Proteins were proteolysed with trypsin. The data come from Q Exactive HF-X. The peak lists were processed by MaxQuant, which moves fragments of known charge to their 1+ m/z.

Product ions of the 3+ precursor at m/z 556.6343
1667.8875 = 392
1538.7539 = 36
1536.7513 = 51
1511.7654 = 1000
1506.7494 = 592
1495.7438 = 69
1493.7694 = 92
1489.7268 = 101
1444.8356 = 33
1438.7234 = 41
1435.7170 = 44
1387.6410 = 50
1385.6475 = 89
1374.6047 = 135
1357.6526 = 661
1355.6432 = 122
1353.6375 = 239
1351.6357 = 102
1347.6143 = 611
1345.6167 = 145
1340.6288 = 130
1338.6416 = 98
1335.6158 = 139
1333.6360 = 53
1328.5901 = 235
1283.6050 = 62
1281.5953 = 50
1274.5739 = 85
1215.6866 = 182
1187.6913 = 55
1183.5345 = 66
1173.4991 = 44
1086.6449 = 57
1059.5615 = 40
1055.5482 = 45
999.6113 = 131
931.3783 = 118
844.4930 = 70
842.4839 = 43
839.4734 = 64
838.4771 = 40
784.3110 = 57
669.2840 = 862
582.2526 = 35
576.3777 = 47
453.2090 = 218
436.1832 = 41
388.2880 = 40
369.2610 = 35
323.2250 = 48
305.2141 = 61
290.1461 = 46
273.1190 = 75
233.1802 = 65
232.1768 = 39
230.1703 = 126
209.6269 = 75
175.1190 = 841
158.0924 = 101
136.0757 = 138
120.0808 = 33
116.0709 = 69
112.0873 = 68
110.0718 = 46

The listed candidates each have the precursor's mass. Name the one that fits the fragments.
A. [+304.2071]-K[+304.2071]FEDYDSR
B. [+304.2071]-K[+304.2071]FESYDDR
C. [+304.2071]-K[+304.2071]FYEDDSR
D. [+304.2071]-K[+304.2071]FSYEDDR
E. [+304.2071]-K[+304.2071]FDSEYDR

[+304.2071]-K[+304.2071]FDSEYDR, choice E.

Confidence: high, 99%
Assigned peaks: 112.0873 -> R-NH3 immonium, 120.0808 -> F immonium, 136.0757 -> Y immonium, 158.0924 -> y1-NH3+, 175.1190 -> y1+, 273.1190 -> y2-NH3+, 290.1461 -> y2+, 305.2141 -> whole tag, 369.2610 -> b1++, 436.1832 -> y3-NH3+, 453.2090 -> y3+, 582.2526 -> y4+, 669.2840 -> y5+, 784.3110 -> y6+, 931.3783 -> y7+, 999.6113 -> b3+, 1086.6449 -> b4+, 1187.6913 -> a5+, 1215.6866 -> b5+, 1493.7694 -> b7+, 1667.8875 -> p+